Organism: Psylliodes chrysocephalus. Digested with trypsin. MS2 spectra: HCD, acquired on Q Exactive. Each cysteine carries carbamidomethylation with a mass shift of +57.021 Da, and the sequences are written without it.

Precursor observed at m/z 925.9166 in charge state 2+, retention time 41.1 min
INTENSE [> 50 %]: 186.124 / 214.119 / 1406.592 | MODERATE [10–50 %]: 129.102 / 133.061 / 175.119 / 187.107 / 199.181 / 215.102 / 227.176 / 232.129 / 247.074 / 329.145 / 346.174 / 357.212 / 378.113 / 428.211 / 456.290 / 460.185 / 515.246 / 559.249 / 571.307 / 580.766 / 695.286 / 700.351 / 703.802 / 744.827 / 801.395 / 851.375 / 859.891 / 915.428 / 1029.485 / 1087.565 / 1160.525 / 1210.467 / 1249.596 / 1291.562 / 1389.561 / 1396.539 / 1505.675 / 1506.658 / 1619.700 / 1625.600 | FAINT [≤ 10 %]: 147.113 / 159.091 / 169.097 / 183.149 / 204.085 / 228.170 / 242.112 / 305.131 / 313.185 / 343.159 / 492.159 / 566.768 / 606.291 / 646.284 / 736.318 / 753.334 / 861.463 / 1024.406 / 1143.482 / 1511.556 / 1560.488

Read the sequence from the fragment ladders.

The uncharged mass of the precursor at m/z 925.9166 (2+) is 1849.819 Da.

Take water plus a proton (19.018) as the start and read the y series from the C-terminus:
y1 133.061: +114.043 = N
y2 232.129: +99.068 = V
y3 346.174: +114.045 = N
Interval from the last y ion to the full peptide (MH+): 1504.65 = unidentified residues

We read the b series from the N-terminus, starting from a proton (1.007):
b2 228.170: +227.163 = a gap that fits K + V (order open)
b3 357.212: +129.042 = E
b5 571.307: +214.095 = a gap that fits D + V (order open)
b6 700.351: +129.044 = E
b7 801.395: +101.044 = T
b8 915.428: +114.033 = N
b9 1029.485: +114.057 = N
b10 1160.525: +131.040 = M
b11 1291.562: +131.037 = M
b12 1406.592: +115.030 = D
b13 1505.675: +99.083 = V
b14 1619.700: +114.025 = N
Step from the last b ion to MH+ less water: 213.12 = a gap that fits G + R, or N + V (order open)

That gives {227.163}E{214.095}ETNNMMDVNVN; these steps do not settle the rest.

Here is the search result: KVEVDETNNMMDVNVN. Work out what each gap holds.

The gap of 227.163 is KV, calculated 227.163.
The gap of 214.095 is VD, calculated 214.095.
Total: 1849.819 Da calculated, 1849.819 Da from the precursor.

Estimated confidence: 99%
Fragment matches: 214.119 y2-H2O | 1406.592 b12 | 703.802 b12++ | 232.129 y2 | 329.145 y3-NH3 | 1160.525 b10 | 1029.485 b9 | 859.891 b15++ | 215.102 y2-NH3 | 1505.675 b13 | 515.246 b9++ | 133.061 y1 | 1291.562 b11 | 695.286 b12-NH3++ | 580.766 b10++ | 1619.700 b14 | 428.211 y4-NH3 | 346.174 y3 | 571.307 b5 | 801.395 b7 | 700.351 b6 | 247.074 internal MD | 460.185 internal MDVN | 744.827 b13-NH3++ | 357.212 b3 | 915.428 b8 | 851.375 b15-NH3++ | 378.113 internal MMD | 1389.561 b12-NH3 | 1143.482 b10-NH3 | 753.334 b13++ | 313.185 internal VNV | 228.170 b2 | 492.159 internal NMMD | 646.284 b11++